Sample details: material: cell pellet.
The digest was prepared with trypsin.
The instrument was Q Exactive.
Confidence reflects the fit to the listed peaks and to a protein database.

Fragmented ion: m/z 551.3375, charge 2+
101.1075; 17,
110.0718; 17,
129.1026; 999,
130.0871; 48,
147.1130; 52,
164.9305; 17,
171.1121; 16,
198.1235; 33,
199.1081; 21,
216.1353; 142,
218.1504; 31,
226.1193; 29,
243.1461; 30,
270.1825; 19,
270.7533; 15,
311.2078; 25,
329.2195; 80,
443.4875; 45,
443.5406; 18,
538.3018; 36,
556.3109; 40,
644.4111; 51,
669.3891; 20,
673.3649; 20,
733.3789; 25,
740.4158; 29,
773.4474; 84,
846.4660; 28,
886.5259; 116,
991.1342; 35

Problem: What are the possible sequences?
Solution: SKIEANKLAK, 99%

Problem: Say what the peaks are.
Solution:
- 101.11: imm. K
- 129.10: y(1)-H2O
- 130.09: y(1)-NH3
- 147.11: y(1)
- 198.12: b(2)-H2O
- 199.11: b(2)-NH3
- 216.14: b(2)
- 218.15: y(2)
- 311.21: b(3)-H2O
- 329.22: b(3)
- 644.41: y(6)
- 773.45: y(7)

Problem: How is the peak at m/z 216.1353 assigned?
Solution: m/z 216.1353 is identified as b(2), representing the first 2 residues (SK), charge 1+.

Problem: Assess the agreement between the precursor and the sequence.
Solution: The error is +4.6 ppm, given a calculated m/z of 551.3350.